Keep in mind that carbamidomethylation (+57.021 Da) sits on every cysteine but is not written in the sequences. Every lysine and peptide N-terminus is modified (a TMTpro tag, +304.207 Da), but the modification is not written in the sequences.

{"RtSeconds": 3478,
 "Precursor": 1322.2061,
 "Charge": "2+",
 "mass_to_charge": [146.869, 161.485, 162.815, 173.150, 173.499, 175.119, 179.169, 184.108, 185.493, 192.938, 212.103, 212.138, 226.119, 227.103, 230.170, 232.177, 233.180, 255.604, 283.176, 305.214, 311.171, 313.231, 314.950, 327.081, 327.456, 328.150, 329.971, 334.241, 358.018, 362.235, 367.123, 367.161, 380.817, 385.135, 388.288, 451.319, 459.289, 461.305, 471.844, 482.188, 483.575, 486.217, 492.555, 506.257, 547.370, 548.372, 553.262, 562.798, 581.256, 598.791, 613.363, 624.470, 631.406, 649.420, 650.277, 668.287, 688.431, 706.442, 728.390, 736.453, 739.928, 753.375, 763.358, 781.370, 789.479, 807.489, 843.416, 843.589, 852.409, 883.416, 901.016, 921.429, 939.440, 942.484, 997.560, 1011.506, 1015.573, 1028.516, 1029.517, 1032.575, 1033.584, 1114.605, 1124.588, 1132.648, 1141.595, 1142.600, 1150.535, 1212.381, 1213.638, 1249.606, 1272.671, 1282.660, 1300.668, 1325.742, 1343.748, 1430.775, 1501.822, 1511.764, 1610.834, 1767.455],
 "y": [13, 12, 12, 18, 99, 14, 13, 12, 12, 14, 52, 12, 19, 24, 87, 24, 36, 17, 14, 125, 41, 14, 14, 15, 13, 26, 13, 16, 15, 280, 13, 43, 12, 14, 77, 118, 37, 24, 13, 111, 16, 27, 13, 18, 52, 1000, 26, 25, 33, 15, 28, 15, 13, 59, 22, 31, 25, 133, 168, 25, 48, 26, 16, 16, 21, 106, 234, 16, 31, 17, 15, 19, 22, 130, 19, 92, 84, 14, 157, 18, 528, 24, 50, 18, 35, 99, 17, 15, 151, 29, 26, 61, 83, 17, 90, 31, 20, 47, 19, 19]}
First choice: GPPGDDVSIASPNVPETGTPK [99%]
Modifications: only the fixed ones
Matched intensity: 78%
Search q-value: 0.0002
Protein match: HBS1-like protein (Hbs1l, Q6AXM7)
Taxon: Rattus norvegicus
Neutral mass: 2642.398 Da
Order not fixed by the main ion series: P3-G4, P12-N13, P15-E16
Annotated peaks:
mz,ion
548.37,y2+
1033.58,y7+
362.24,b1+
843.42,b6+
728.39,b5+
1029.52,b8+
1213.64,b10+
706.44,y4+
942.48,b7+
305.21,whole tag
451.32,y1+
482.19,internal-PPGDD
807.49,y5+
1142.60,b9+
1011.51,b8-H2O+
1343.75,y10+
1015.57,y7-H2O+
1300.67,b11+
1282.66,b11-H2O+
649.42,y3+
212.10,internal-PN
1124.59,b9-H2O+
1511.76,b13+
367.16,internal-PPGD
311.17,internal-PNV
459.29,b2+
1141.60,y20++
581.26,internal-PPGDDV
1430.78,y11+
613.36,b4+
486.22,internal-PETGT
328.15,internal-PET
1272.67,a11+
688.43,y4-H2O+
1114.61,a9+
227.10,internal-PE
789.48,y5-H2O+
1501.82,y12+
1610.83,b14+
1132.65,y8+
1325.74,y10-H2O+
334.24,a1+
385.14,internal-PGDD
631.41,y3-H2O+
184.11,internal-PN-CO

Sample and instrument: Material from Rattus norvegicus was analysed. Cleavage enzyme: trypsin. Tandem mass spectra were obtained on Orbitrap Fusion by means of HCD fragmentation.